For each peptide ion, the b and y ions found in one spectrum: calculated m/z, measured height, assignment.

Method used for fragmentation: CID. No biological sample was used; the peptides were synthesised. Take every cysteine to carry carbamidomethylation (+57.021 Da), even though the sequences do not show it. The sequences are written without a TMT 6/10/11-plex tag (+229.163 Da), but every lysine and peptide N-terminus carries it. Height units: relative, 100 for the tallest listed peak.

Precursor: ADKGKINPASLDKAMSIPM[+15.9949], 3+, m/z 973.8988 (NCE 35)
301.2073 | 2 = b1+
416.2343 | 4 = b2+
511.7824 | 1 = y7++
594.2626 | 5 = y5+
625.8380 | 1 = y9++
650.9315 | 9 = b6++
665.2997 | 2 = y6+
669.3539 | 1 = y10++
704.8725 | 2 = y11++
707.9529 | 28 = b7++
753.3989 | 11 = y12++
756.4792 | 4 = b8++
773.4922 | 1 = b3+
791.9978 | 14 = b9++
810.4203 | 1 = y13++
830.5136 | 4 = b4+
835.5139 | 17 = b10++
866.9624 | 4 = y14++
892.0559 | 100 = b11++
949.5693 | 25 = b12++
1022.5576 | 10 = y7+
1045.5913 | 2 = y15++
1074.1021 | 4 = y16++
1128.1982 | 4 = b13++
1137.5846 | 1 = y8+
1163.7168 | 5 = b14++
1187.7715 | 2 = b5+
1250.6686 | 5 = y9+
1252.7310 | 5 = y17++
1272.7531 | 2 = b16++
1300.8556 | 5 = b6+
1310.2445 | 5 = y18++
1329.2952 | 9 = b17++
1337.7007 | 19 = y10+
1414.8986 | 4 = b7+
1505.7905 | 4 = y12+

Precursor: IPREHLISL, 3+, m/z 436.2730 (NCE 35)
132.1019 | 2 = y1+
219.1339 | 15 = y2+
488.3005 | 16 = b6++
544.8425 | 100 = b7++
588.3585 | 18 = b8++

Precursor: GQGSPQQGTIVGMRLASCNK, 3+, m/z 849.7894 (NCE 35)
287.1917 | 7 = b1+
376.2757 | 16 = y1+
415.2502 | 11 = b2+
461.2549 | 2 = y6++
472.2717 | 10 = b3+
490.3187 | 8 = y2+
539.3055 | 2 = y7++
559.3038 | 36 = b4+
604.8257 | 2 = y8++
633.3364 | 15 = y9++
650.3493 | 8 = y3+
656.3565 | 3 = b5+
682.8706 | 7 = y10++
737.3813 | 25 = y4+
739.4127 | 10 = y11++
784.4151 | 21 = b6+
789.9365 | 8 = y12++
808.4185 | 30 = y5+
813.9328 | 25 = b14++
818.4473 | 100 = y13++
870.4749 | 5 = b15++
882.4765 | 13 = y14++
905.9934 | 3 = b16++
912.4736 | 11 = b7+
921.5025 | 15 = y6+
946.5058 | 5 = y15++
949.5094 | 5 = b17++
969.4951 | 5 = b8+
995.0322 | 77 = y16++
1029.5248 | 8 = b18++
1038.5482 | 20 = y17++
1067.0590 | 38 = y18++
1070.5428 | 8 = b9+
1077.6036 | 5 = y7+
1086.5461 | 25 = b19++
1131.0883 | 11 = y19++
1183.6268 | 10 = b10+
1208.6442 | 2 = y8+
1265.6655 | 8 = y9+
1282.6953 | 8 = b11+
1339.7168 | 3 = b12+
1364.7340 | 5 = y10+
1470.7572 | 3 = b13+
1477.8181 | 2 = y11+

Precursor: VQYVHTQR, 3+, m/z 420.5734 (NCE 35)
175.1190 | 5 = y1+
271.1457 | 32 = y4++
303.1775 | 8 = y2+
320.6799 | 6 = y5++
329.2386 | 4 = b1+
402.2116 | 4 = y6++
404.2252 | 59 = y3+
428.7476 | 7 = b5++
457.2972 | 47 = b2+
466.2408 | 2 = y7++
479.2714 | 6 = b6++
541.2841 | 100 = y4+
543.3007 | 13 = b7++
620.3605 | 76 = b3+
640.3525 | 6 = y5+
719.4290 | 41 = b4+
803.4158 | 2 = y6+

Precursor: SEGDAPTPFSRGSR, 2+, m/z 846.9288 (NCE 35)
319.1725 | 1 = y3+
446.2448 | 6 = b2+
502.7672 | 1 = y9++
503.2663 | 2 = b3+
538.2858 | 14 = y10++
562.3056 | 1 = y5+
618.2932 | 100 = b4+
624.3100 | 5 = y12++
687.8462 | 1 = b11++
689.3303 | 5 = b5+
759.8729 | 8 = b13++
806.4268 | 6 = y7+
887.4308 | 3 = b7+
1004.5272 | 2 = y9+
1075.5643 | 63 = y10+
1131.5520 | 1 = b9+
1190.5913 | 1 = y11+
1247.6127 | 5 = y12+
1374.6851 | 1 = b11+
1518.7386 | 2 = b13+

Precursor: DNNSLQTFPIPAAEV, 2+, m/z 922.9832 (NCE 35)
318.1660 | 2 = y3+
345.1971 | 1 = b1+
486.2558 | 66 = y5+
573.2830 | 2 = b3+
599.3399 | 1 = y6+
660.3151 | 1 = b4+
696.3926 | 72 = y7+
773.3991 | 14 = b5+
843.4611 | 20 = y8+
901.4577 | 15 = b6+
944.5088 | 7 = y9+
1002.5054 | 26 = b7+
1072.5674 | 7 = y10+
1149.5737 | 100 = b8+
1185.6514 | 1 = y11+
1246.6266 | 1 = b9+
1359.7106 | 70 = b10+
1527.8004 | 2 = b12+

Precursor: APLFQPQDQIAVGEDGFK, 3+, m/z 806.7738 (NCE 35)
301.2073 | 10 = b1+
376.2757 | 36 = y1+
412.7212 | 3 = y5++
441.2319 | 3 = y6++
490.7661 | 6 = y7++
511.3441 | 9 = b3+
523.3442 | 14 = y2+
526.2847 | 4 = y8++
580.3656 | 25 = y3+
582.8267 | 3 = y9++
646.8560 | 1 = y10++
658.4125 | 14 = b4+
695.3926 | 25 = y4+
704.3695 | 1 = y11++
768.3988 | 6 = y12++
786.4711 | 85 = b5+
816.9252 | 9 = y13++
824.4351 | 19 = y5+
881.4566 | 100 = y6+
883.5239 | 12 = b6+
954.4886 | 4 = y15++
980.5250 | 17 = y7+
1011.5825 | 3 = b7+
1051.5621 | 25 = y8+
1126.6094 | 7 = b8+
1164.6462 | 1 = y9+
1254.6680 | 9 = b9+
1367.7521 | 9 = b10+
1438.7892 | 6 = b11+
1537.8575 | 7 = b12+

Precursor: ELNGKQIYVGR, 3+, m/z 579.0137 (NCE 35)
175.1190 | 13 = y1+
232.1404 | 5 = y2+
331.2088 | 14 = y3+
359.2128 | 24 = b1+
472.2969 | 13 = b2+
494.2722 | 15 = y4+
500.8132 | 39 = b5++
546.8400 | 10 = y7++
564.8425 | 53 = b6++
586.3398 | 9 = b3+
607.3562 | 26 = y5+
621.3845 | 84 = b7++
632.3722 | 23 = y9++
643.3613 | 4 = b4+
688.9142 | 83 = y10++
702.9162 | 100 = b8++
735.4148 | 9 = y6+
752.4504 | 43 = b9++
780.9611 | 93 = b10++
1000.6191 | 13 = b5+

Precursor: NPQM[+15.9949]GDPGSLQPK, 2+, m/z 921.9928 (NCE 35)
344.2131 | 10 = b1+
376.2757 | 2 = y1+
473.3285 | 37 = y2+
569.3245 | 2 = b3+
601.3871 | 5 = y3+
714.4711 | 2 = y4+
750.3899 | 10 = y12++
888.4083 | 73 = b6+
955.5774 | 100 = y7+
1127.6259 | 2 = y9+
1242.5986 | 2 = b10+
1370.6572 | 17 = b11+
1499.7726 | 7 = y12+

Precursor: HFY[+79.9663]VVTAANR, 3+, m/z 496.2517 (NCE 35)
175.1190 | 2 = y1+
216.1217 | 3 = y4++
266.6455 | 4 = y5++
289.1619 | 3 = y2+
316.1797 | 2 = y6++
360.1990 | 20 = y3+
365.7140 | 1 = y7++
367.2291 | 11 = b1+
379.1672 | 68 = b3++
428.7014 | 100 = b4++
431.2361 | 37 = y4+
478.2357 | 41 = b5++
487.2288 | 6 = y8++
514.2975 | 5 = b2+
528.7595 | 16 = b6++
532.2838 | 82 = y5+
560.7630 | 13 = y9++
564.2780 | 4 = b7++
631.3522 | 21 = y6+
656.8181 | 3 = b9++
730.4206 | 9 = y7+
757.3272 | 7 = b3+
856.3956 | 17 = b4+
955.4641 | 4 = b5+
973.4503 | 1 = y8+

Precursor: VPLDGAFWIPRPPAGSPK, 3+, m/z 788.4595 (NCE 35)
329.2386 | 25 = b1+
376.2757 | 3 = y1+
426.2914 | 1 = b2+
441.7660 | 6 = y7++
473.3285 | 8 = y2+
539.3754 | 1 = b3+
560.3605 | 2 = y3+
568.3429 | 7 = y9++
617.3820 | 3 = y4+
624.8849 | 4 = y10++
654.4024 | 28 = b4+
688.4191 | 2 = y5+
711.4238 | 2 = b5+
717.9246 | 8 = y11++
741.4269 | 12 = b11++
791.4588 | 3 = y12++
826.9774 | 2 = y13++
855.4881 | 100 = y14++
873.9983 | 1 = b14++
882.5247 | 18 = y7+
902.5090 | 2 = b15++
913.0015 | 5 = y15++
929.5294 | 6 = b7+
946.0250 | 2 = b16++
969.5436 | 4 = y16++
1018.0699 | 82 = y17++
1115.6086 | 4 = b8+
1135.6785 | 17 = y9+
1228.6927 | 4 = b9+
1248.7626 | 3 = y10+
1434.8419 | 2 = y11+

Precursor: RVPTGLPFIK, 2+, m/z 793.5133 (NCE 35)
370.7345 | 3 = b5++
376.2757 | 54 = y1+
386.2713 | 37 = b1+
475.8029 | 2 = b7++
485.3397 | 10 = b2+
489.3598 | 20 = y2+
549.3371 | 13 = b8++
600.8813 | 5 = y9++
605.8791 | 15 = b9++
636.4282 | 51 = y3+
683.4402 | 3 = b4+
733.4810 | 100 = y4+
740.4617 | 15 = b5+
846.5651 | 7 = y5+
853.5457 | 44 = b6+
903.5865 | 14 = y6+
950.5984 | 2 = b7+
1004.6342 | 6 = y7+
1097.6669 | 18 = b8+
1101.6869 | 73 = y8+
1200.7554 | 36 = y9+
1210.7510 | 37 = b9+

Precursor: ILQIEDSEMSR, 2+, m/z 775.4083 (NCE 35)
262.1510 | 2 = y2+
343.2543 | 29 = b1+
393.1915 | 16 = y3+
427.1714 | 2 = y7++
456.3383 | 23 = b2+
483.7135 | 1 = y8++
522.2341 | 2 = y4+
547.7428 | 5 = y9++
584.3969 | 25 = b3+
604.2848 | 5 = y10++
609.2661 | 94 = y5+
697.4810 | 23 = b4+
724.2930 | 22 = y6+
826.5236 | 15 = b5+
853.3356 | 11 = y7+
941.5505 | 100 = b6+
966.4197 | 14 = y8+
1028.5825 | 5 = b7+
1094.4783 | 17 = y9+
1157.6251 | 24 = b8+
1207.5624 | 57 = y10+
1288.6656 | 9 = b9+
1375.6976 | 15 = b10+

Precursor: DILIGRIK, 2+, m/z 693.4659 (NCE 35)
345.1971 | 13 = b1+
376.2757 | 9 = y1+
449.2896 | 3 = b6++
458.2812 | 8 = b2+
464.8289 | 2 = y6++
489.3598 | 6 = y2+
521.3709 | 100 = y7++
571.3653 | 12 = b3+
645.4609 | 1 = y3+
684.4493 | 32 = b4+
702.4824 | 7 = y4+
741.4708 | 1 = b5+
815.5665 | 8 = y5+
897.5719 | 5 = b6+
928.6505 | 8 = y6+
1010.6560 | 3 = b7+
1041.7346 | 10 = y7+